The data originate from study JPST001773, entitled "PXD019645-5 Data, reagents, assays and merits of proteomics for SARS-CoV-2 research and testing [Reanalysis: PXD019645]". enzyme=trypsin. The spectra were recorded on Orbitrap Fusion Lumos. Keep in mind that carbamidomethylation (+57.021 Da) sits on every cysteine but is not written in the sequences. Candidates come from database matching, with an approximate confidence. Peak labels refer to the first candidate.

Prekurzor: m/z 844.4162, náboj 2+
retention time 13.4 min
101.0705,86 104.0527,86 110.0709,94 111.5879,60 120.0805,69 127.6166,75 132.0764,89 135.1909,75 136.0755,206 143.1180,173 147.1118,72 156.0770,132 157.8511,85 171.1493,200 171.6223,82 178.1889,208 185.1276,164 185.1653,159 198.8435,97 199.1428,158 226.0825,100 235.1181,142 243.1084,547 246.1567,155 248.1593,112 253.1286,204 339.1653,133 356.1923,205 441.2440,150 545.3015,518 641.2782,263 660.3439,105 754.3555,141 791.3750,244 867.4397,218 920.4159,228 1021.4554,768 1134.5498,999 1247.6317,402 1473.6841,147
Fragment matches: y1 +K = 147.1118, y2 +T = 248.1593, y5 +DYD = 641.2782, y6 +I = 754.3555, y7 +L = 867.4397, b2 +LA = 185.1276, M immonium = 104.0527, Y immonium = 136.0755
Match: LAMENYVLIDYDTK 0.90
Modifications: none
Chemical formula: C76H118N16O25S
Calculated monoisotopic mass: 1686.8175 Da
Cleavages seen: 6 of 13
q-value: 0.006
Neutral mass: 1686.818 Da